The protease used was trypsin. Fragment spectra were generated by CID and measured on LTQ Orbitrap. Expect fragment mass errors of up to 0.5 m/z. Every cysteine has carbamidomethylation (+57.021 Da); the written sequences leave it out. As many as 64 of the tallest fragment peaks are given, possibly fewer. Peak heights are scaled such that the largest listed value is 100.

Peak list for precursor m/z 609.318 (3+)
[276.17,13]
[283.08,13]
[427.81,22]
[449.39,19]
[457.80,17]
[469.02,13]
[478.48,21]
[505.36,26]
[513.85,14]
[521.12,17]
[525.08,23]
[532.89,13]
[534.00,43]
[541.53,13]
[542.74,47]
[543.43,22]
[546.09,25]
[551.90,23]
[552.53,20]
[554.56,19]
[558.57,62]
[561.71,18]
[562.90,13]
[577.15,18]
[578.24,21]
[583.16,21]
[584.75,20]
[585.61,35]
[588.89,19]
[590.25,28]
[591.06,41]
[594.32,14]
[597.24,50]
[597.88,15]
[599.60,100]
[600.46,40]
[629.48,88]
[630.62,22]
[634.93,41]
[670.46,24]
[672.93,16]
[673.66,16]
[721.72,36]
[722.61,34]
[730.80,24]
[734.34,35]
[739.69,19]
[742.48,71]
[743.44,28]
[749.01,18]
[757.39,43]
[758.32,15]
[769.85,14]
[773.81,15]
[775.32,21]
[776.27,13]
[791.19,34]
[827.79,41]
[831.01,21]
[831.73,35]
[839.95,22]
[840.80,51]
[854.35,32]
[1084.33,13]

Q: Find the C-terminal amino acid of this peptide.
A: Lysine [K].

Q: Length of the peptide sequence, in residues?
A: Peptide length = 17 residues.

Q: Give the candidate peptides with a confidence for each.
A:
1. TAGHDKEDTEIAAQLVK - 99%

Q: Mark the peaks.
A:
  599.60 b_11^2+
  629.48 y_6
  742.48 y_7
  558.57 y_5
  840.80 b_16^2+
  542.74 b_10^2+
  634.93 b_12^2+
  827.79 y_15^2+
  734.34 b_14^2+
  791.19 b_15^2+
  854.35 b_8
  743.44 y_7 isotope
  730.80 y_13^2+
  670.46 b_13^2+
  630.62 y_6 isotope
  672.93 y_12^2+
  1084.33 b_10

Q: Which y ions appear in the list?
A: y5, y6, y7, y12, y13 and y15.